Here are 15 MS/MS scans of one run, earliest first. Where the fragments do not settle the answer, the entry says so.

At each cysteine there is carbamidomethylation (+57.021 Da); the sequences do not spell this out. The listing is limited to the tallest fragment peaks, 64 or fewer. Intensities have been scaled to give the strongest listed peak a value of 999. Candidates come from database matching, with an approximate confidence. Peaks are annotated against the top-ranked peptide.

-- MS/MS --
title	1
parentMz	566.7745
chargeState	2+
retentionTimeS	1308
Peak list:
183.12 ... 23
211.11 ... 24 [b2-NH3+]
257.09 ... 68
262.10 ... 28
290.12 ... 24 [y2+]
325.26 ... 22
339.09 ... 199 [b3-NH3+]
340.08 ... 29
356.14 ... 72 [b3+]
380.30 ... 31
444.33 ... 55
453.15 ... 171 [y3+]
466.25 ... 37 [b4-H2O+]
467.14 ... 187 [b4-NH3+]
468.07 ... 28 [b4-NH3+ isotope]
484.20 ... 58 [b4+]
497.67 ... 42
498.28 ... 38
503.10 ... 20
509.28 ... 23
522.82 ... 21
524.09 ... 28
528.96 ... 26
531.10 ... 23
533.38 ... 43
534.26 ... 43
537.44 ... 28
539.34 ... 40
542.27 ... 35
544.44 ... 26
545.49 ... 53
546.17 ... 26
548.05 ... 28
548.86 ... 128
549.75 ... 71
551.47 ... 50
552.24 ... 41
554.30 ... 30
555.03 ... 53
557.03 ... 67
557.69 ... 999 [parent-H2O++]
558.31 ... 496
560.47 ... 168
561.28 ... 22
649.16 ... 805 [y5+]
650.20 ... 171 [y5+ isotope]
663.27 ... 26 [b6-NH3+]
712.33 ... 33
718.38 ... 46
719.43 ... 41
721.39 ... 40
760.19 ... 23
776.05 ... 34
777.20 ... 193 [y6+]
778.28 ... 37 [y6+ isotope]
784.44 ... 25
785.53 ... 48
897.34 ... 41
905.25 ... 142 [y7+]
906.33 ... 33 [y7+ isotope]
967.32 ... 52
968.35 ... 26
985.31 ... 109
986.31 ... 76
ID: QVQQPVM[Dioxidation]DR
Chance of being right: 90%
Other candidates: -
Formula: C45H77N15O17S
Protein match: Cell division protein FtsZ (ftsZ, P0A9A8)
Measured neutral mass: 1131.534 Da
Order taken from the database: Q1-V2, P5-V6, D8-R9

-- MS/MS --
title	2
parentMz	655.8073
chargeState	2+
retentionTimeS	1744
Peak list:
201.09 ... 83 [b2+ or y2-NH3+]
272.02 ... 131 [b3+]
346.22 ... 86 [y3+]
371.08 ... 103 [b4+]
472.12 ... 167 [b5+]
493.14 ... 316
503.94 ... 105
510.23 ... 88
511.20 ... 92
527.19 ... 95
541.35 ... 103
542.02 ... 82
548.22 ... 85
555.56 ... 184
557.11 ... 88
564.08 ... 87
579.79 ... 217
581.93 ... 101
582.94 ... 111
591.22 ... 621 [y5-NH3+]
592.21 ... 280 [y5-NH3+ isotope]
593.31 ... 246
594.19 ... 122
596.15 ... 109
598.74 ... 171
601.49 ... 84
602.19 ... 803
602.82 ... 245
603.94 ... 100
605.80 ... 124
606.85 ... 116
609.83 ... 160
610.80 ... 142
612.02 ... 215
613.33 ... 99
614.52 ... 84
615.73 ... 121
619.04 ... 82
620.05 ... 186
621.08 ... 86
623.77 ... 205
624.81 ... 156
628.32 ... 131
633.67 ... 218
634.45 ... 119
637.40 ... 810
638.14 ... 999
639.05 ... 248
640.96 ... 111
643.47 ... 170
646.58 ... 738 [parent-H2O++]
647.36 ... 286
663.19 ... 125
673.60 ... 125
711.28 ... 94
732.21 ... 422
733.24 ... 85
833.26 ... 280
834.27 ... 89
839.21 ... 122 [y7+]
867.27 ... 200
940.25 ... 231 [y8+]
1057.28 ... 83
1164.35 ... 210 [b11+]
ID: AEAVTCAVM[Dioxidation]QAK
Chance of being right: 75%
Other candidates: -
Measured neutral mass: 1309.600 Da

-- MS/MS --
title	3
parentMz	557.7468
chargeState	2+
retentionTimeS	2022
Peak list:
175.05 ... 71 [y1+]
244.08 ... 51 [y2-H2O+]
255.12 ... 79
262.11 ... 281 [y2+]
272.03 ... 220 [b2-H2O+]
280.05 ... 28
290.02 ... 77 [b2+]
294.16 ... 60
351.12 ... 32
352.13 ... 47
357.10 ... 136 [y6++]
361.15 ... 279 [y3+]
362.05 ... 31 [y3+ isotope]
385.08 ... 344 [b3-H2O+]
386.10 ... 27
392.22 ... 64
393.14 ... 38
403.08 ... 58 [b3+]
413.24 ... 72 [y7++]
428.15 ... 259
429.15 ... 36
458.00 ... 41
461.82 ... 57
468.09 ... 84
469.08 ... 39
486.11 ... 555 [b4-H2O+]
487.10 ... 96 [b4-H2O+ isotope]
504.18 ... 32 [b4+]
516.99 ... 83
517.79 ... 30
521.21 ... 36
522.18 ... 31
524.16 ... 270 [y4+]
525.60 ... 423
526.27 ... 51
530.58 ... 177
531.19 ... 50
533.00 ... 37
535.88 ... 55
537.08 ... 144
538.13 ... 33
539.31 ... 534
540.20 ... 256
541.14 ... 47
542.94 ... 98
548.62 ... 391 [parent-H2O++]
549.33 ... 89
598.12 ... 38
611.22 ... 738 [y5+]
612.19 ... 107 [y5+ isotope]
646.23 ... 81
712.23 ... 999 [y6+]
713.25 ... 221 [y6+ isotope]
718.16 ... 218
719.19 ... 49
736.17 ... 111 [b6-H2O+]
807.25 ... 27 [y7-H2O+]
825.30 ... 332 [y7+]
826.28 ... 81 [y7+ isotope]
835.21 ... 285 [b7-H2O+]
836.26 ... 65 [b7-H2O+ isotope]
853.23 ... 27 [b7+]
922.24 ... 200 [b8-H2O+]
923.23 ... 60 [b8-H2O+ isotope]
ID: ECITSM[Dioxidation]VSR
Chance of being right: 90%
Other candidates: -
Formula: C42H75N13O18S2
Protein match: Protein-export protein SecB (secB, P0AG88)
Measured neutral mass: 1113.479 Da
Order taken from the database: E1-C2

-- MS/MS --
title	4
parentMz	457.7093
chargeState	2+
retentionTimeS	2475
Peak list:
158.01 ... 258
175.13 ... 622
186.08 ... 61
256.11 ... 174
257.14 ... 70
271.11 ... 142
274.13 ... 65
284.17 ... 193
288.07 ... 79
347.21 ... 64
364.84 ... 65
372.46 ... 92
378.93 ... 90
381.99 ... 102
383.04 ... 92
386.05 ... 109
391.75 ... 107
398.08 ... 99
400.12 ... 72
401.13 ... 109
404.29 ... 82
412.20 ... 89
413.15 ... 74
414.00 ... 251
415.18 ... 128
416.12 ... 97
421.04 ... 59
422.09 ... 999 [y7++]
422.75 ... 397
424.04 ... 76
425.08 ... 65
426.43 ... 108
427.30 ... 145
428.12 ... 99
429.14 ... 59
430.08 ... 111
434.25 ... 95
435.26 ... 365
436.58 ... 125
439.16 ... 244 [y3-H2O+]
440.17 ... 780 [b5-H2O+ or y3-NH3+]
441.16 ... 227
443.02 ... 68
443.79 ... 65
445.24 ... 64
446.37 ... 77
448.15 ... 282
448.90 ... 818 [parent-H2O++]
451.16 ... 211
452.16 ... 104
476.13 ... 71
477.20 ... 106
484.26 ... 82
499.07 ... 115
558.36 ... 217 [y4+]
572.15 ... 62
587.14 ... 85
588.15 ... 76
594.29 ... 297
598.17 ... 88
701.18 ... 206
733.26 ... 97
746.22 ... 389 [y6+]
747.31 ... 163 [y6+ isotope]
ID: APGMTM[Dioxidation]FK
Chance of being right: 35%
Other candidates: -
Measured neutral mass: 913.404 Da

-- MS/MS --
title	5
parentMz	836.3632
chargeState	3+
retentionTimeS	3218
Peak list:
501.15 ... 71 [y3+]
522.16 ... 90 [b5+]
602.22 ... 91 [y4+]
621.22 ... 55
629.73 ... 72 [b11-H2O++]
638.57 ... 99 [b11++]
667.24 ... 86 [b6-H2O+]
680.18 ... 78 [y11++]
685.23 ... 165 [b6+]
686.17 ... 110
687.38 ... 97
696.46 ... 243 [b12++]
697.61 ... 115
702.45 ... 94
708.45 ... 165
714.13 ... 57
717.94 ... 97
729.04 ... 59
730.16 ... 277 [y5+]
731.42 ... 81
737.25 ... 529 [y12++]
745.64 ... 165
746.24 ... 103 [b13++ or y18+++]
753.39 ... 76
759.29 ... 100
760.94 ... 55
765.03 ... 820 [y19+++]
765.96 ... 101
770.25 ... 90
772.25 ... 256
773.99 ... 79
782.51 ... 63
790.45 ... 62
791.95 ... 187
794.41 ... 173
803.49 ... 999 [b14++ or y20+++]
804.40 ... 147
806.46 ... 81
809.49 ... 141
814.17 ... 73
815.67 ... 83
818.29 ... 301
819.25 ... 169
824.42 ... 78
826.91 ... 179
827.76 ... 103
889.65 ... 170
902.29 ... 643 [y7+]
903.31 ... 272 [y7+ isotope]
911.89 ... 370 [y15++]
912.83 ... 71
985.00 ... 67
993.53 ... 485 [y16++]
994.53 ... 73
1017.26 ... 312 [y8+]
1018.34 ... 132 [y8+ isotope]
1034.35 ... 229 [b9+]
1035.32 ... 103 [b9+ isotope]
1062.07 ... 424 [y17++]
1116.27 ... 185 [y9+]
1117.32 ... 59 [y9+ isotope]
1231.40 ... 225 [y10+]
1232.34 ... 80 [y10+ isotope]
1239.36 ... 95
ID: VDGLHYFSDNKDVDGDQTYM[Dioxidation]R
Chance of being right: 85%
Other candidates: -
Formula: C106H155N29O40S
Protein match: Outer membrane porin C (ompC, P06996)
Measured neutral mass: 2506.068 Da
Order taken from the database: V1-D2, G3-L4, F7-D9, G15-D16, Y19-R21

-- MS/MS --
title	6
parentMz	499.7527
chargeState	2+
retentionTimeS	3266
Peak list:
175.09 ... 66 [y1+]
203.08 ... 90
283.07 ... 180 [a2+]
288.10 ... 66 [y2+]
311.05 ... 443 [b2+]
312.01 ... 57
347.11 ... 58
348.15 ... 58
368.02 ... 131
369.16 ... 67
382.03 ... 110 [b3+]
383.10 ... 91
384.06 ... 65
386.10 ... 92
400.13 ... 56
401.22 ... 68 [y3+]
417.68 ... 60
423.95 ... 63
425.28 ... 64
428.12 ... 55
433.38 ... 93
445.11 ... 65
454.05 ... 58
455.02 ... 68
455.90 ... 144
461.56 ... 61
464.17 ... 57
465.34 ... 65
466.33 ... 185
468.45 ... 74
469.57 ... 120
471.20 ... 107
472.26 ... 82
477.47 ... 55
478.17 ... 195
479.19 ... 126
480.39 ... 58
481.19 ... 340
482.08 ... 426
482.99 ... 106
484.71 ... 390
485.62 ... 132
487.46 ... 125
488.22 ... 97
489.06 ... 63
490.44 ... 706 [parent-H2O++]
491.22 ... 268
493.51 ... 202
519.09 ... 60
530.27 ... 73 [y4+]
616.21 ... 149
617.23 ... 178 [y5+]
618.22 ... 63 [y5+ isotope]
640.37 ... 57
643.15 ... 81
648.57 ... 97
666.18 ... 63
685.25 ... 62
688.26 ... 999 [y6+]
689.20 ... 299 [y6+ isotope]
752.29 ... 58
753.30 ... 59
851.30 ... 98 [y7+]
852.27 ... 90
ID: FM[Dioxidation]ASEIIR
Chance of being right: 90%
Other candidates: -
Formula: C43H71N11O14S
Protein match: GTPase Era (era, P58070)
Measured neutral mass: 997.491 Da
Order taken from the database: none

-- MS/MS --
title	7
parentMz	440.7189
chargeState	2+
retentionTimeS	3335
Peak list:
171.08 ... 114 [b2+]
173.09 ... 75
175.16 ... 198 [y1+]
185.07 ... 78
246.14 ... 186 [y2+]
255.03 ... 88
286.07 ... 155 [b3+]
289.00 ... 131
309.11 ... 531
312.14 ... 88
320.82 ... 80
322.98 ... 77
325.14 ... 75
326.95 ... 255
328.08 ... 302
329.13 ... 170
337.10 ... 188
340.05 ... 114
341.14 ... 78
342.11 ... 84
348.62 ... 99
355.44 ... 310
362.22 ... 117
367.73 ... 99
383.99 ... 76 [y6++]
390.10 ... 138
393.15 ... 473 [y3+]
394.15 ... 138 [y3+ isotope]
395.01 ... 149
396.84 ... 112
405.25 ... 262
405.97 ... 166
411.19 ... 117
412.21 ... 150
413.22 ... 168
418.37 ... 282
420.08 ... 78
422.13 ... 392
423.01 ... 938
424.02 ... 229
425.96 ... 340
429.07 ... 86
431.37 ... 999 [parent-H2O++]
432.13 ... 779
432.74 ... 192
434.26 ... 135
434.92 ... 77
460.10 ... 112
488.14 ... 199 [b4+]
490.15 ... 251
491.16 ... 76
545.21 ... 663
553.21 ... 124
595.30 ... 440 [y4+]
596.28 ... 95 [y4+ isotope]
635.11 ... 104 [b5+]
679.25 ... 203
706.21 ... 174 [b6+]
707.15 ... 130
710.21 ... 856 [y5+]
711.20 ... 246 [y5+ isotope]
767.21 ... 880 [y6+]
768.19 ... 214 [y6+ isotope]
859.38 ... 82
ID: LGDW[Oxidation]FAR
Chance of being right: 90%
Other candidates: -
Formula: C41H57N11O11
Measured neutral mass: 879.423 Da
Order taken from the database: none

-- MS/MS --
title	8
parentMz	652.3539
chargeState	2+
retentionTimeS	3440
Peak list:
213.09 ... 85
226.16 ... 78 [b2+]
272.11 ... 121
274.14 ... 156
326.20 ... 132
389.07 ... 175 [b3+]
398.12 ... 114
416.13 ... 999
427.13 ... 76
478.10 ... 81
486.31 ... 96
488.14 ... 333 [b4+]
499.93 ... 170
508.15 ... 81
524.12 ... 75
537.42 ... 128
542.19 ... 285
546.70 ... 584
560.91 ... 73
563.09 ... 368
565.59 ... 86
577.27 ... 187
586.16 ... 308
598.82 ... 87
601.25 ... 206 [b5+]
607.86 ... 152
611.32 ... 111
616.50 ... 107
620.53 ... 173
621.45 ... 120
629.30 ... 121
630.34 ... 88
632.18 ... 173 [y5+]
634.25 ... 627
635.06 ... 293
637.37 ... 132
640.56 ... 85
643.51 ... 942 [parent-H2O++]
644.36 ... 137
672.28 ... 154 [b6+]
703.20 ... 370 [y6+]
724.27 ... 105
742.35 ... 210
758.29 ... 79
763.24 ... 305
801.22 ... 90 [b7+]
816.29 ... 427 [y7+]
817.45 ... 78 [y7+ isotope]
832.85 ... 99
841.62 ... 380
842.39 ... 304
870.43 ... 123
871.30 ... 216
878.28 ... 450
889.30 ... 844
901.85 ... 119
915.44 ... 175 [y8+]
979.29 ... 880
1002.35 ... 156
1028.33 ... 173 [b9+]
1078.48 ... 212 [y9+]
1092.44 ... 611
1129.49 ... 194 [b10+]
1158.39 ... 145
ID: [Delta:H(2)C(2)]-AQYVLAEQVTR
Chance of being right: 80%
Other candidates: -
Measured neutral mass: 1302.693 Da

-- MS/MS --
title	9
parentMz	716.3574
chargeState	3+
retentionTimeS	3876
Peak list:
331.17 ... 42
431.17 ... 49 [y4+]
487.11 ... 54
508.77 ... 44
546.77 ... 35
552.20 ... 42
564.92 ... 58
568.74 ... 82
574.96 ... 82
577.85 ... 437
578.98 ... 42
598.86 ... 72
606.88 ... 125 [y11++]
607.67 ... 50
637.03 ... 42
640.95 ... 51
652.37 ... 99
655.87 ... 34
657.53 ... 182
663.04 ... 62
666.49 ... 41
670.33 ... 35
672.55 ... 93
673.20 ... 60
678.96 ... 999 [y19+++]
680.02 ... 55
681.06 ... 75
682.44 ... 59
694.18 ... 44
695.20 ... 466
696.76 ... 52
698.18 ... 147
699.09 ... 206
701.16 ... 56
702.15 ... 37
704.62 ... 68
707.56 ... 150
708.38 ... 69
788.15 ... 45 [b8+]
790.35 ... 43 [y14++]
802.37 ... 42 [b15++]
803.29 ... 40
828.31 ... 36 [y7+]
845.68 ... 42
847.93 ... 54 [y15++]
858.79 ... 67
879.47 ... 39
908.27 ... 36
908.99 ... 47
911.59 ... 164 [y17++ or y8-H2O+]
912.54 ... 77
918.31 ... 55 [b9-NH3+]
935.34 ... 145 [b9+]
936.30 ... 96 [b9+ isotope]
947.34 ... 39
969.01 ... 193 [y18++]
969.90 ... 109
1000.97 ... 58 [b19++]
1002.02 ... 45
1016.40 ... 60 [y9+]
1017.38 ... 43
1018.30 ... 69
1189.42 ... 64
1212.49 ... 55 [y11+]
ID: LPNGAN[Deamidated]YGFPVSTM[Oxidation]HIVANK
Chance of being right: 50%
Other candidates: LPN[Deamidated]GANYGFPVSTM[Oxidation]HIVANK, probability 45%
Protein match: Glycine betaine/proline betaine-binding periplasmic protein (proX, P0AFM3)
Measured neutral mass: 2146.050 Da

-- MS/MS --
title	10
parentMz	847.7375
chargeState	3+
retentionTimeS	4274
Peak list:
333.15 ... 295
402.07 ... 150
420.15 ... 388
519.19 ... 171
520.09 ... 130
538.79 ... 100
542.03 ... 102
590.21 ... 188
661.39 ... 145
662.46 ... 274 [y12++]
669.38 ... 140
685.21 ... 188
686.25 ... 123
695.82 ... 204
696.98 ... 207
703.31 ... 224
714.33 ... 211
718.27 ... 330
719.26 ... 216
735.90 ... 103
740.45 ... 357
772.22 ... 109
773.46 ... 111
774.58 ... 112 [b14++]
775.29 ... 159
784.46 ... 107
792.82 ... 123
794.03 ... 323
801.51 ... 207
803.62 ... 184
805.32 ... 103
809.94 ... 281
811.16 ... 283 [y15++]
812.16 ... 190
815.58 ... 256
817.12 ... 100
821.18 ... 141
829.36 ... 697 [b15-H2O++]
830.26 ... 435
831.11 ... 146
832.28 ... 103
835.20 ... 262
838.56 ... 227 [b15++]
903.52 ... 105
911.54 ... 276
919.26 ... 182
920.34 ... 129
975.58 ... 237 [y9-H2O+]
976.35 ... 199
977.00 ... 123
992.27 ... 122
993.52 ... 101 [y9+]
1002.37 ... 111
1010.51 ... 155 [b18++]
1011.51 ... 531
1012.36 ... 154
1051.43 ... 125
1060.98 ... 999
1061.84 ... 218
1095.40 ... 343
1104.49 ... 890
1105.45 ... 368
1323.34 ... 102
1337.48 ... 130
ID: TADSYPVWPAENSEQTRSSLSSK as its M+1 isotope
Chance of being right: 65%
Other candidates: -
Measured neutral mass: 2540.191 Da (M+1 peak)

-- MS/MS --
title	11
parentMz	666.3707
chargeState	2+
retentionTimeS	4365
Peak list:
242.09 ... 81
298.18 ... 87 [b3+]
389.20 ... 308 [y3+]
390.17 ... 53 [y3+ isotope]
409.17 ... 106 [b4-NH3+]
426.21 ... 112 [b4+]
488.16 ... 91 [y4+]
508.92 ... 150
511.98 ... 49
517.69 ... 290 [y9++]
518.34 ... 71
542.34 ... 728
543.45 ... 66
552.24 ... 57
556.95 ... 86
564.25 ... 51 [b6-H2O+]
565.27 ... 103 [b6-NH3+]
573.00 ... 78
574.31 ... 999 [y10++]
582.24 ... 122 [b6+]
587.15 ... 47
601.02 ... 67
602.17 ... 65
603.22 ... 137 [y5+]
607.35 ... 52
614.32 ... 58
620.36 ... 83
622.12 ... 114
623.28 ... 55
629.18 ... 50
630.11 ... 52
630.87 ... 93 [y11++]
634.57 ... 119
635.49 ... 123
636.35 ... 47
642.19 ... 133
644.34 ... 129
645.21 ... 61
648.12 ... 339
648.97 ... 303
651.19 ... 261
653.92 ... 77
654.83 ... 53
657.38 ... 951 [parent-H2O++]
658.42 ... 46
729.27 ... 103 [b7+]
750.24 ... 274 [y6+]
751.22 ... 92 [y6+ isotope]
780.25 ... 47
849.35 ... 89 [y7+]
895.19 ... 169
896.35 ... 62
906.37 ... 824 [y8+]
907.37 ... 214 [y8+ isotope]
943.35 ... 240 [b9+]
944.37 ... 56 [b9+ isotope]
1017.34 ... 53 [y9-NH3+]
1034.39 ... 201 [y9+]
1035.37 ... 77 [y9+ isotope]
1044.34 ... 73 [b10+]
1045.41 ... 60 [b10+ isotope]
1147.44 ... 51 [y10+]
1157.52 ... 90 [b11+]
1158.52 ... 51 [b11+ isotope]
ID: ALLQGVM[Oxidation]DVTLR
Chance of being right: 99%
Other candidates: -
Formula: C57H102N16O18S
Protein match: Catabolite repressor/activator (cra, P0ACP3)
Measured neutral mass: 1330.727 Da
Order taken from the database: none

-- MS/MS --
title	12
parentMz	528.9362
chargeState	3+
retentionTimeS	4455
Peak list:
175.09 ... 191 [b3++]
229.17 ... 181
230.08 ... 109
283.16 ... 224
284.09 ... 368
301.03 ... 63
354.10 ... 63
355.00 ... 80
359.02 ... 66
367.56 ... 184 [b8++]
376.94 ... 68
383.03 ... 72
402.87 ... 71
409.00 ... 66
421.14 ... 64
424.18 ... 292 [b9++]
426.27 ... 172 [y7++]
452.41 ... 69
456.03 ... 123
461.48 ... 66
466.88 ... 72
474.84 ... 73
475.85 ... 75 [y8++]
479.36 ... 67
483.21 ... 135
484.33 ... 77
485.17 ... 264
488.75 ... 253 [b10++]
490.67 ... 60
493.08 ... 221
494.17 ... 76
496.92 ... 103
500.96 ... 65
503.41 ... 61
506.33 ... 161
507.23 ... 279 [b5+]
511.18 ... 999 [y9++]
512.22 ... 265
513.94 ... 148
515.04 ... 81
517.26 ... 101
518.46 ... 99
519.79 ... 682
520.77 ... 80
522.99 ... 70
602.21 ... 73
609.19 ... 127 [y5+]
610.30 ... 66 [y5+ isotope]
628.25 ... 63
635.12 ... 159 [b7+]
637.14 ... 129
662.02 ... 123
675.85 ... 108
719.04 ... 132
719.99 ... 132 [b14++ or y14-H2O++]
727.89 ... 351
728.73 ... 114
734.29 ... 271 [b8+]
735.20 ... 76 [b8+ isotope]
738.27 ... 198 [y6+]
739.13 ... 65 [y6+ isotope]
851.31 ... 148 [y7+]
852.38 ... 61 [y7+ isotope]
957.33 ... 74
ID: KGM[Dioxidation]ASGAVIESFLDK
Chance of being right: 85%
Other candidates: -
Formula: C68H113N17O24S
Protein match: Translation initiation factor IF-2 (infB, P0A706)
Measured neutral mass: 1583.787 Da
Order taken from the database: K1-M3, A4-S5, S11-K15

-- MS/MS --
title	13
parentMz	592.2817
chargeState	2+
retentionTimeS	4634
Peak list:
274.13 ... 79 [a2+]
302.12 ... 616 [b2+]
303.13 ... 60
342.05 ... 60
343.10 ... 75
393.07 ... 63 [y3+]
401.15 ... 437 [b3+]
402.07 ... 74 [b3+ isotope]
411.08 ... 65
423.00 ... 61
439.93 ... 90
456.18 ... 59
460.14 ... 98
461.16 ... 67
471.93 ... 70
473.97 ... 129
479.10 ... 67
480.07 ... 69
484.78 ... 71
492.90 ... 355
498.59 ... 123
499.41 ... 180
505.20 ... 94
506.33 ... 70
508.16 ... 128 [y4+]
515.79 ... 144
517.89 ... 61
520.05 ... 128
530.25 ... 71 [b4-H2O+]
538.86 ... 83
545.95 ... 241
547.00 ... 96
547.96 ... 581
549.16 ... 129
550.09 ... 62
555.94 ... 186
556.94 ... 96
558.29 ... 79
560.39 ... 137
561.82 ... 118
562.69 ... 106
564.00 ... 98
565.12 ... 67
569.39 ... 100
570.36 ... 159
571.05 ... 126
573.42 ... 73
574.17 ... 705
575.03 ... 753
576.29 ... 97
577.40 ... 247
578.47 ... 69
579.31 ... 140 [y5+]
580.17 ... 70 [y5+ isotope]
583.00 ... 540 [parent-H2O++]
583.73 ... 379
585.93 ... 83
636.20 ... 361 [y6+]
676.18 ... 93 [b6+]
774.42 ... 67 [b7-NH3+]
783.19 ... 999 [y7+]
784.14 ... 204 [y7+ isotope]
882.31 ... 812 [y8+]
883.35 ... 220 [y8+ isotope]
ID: [Delta:H(2)C(2)]-FQVFGADAM[Oxidation]R
Chance of being right: 80%
Other candidates: -
Measured neutral mass: 1182.549 Da

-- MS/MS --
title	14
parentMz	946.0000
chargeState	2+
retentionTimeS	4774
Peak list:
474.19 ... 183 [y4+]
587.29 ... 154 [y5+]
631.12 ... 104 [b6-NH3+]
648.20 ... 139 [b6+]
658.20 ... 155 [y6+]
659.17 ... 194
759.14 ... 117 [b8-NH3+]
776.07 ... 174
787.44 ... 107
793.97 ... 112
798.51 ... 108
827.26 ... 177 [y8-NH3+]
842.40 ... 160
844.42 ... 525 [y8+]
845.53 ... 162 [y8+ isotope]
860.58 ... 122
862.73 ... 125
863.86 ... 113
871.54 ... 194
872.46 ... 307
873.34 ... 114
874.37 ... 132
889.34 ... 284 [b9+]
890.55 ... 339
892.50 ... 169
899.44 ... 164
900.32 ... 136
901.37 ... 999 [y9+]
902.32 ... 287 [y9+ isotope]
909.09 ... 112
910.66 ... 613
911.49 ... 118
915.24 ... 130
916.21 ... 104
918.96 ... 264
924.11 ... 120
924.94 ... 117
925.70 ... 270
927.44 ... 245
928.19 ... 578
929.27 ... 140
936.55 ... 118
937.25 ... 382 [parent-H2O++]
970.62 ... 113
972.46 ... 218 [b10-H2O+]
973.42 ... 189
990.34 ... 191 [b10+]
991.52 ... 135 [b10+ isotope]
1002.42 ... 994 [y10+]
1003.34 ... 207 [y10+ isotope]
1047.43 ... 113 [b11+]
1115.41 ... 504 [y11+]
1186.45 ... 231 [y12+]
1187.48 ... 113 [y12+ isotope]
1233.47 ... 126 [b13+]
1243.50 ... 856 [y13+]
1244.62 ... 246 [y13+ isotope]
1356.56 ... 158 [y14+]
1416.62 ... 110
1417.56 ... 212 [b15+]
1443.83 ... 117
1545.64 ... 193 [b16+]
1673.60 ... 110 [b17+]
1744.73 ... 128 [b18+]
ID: GYINSLGALTGGQ[Deamidated]ALQQAK
Chance of being right: 98%
Other candidates: -
Formula: C82H135N23O28
Protein match: Isocitrate lyase (aceA, P0A9G6)
Measured neutral mass: 1889.985 Da
Order taken from the database: G1-S5, G12-Q13

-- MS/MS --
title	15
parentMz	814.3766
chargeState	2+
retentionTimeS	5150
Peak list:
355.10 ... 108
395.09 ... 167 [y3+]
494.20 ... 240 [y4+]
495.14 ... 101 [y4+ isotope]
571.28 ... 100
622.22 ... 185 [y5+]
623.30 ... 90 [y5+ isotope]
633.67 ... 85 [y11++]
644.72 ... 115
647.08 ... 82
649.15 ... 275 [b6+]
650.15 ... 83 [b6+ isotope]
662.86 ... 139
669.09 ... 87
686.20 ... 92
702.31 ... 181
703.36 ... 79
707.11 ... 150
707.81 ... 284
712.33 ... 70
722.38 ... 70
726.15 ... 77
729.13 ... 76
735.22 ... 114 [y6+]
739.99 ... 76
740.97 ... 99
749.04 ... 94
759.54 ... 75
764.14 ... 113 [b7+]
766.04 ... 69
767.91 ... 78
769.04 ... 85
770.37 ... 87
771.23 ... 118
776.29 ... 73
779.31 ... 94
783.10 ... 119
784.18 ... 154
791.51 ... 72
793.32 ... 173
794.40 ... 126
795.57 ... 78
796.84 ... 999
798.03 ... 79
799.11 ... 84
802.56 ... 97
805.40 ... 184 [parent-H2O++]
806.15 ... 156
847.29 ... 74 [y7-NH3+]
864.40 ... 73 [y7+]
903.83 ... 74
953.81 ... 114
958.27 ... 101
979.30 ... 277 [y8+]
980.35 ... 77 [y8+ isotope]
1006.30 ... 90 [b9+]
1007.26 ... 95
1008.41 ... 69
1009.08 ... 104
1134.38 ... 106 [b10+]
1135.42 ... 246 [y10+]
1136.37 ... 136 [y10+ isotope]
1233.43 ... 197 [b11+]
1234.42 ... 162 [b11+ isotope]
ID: DVFMGVDELQVGM[Dioxidation]R
Chance of being right: 85%
Other candidates: -
Formula: C68H110N18O24S2
Protein match: FKBP-type peptidyl-prolyl cis-trans isomerase SlyD (slyD, P0A9L1)
Measured neutral mass: 1626.739 Da
Order taken from the database: D1-F3, G5-V6, G12-R14

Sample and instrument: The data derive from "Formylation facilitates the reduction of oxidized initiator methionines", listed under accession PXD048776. The sample was sourced from Escherichia coli. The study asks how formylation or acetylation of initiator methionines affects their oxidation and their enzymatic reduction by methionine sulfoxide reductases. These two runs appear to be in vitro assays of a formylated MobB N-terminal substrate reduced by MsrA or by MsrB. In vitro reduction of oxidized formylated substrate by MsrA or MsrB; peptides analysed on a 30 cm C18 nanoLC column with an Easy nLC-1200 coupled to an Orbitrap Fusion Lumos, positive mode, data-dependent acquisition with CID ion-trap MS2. Recorded for this sample: method: C18 nanoLC, Orbitrap Fusion Lumos, positive mode, DDA CID. Cleaved with trypsin. The fragmentation method was CID. Fragment masses are of low resolution, good to about 0.5 m/z.